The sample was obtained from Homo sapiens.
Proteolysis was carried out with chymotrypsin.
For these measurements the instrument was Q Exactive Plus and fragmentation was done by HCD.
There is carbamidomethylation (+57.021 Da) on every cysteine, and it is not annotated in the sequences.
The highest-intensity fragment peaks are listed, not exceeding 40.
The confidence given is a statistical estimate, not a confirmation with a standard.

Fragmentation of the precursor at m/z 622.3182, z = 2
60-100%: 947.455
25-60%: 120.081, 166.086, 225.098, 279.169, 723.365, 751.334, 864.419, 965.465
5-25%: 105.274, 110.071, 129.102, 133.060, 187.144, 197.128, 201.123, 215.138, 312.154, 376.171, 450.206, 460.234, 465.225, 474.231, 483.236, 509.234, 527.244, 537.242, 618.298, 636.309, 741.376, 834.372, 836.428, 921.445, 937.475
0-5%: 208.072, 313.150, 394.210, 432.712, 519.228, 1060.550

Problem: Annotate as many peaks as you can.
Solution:
* 166.086 = y1 +F
* 279.169 = y2 +I
* 225.098 = b2 +SH
* 450.206 = b5 +PGA
* 537.242 = b6 +S
* 636.309 = b7 +V
* 751.334 = b8 +D
* 376.171 = b8++
* 864.419 = b9 +L
* 432.712 = b9++
* 965.465 = b10 +T
* 483.236 = b10++
* 519.228 = b6-H2O
* 618.298 = b7-H2O
* 947.455 = b10-H2O
* 474.231 = b10-H2O++
* 836.428 = a9
* 937.475 = a10
* 187.144 = LT-CO internal
* 197.128 = LT-H2O internal
* 215.138 = LT internal
* 313.150 = PGAS internal
* 527.244 = PGASVD internal
* 110.071 = H immonium
* 120.081 = F immonium

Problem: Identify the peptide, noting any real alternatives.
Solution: SHPGASVDLTIF
Probability: 0.99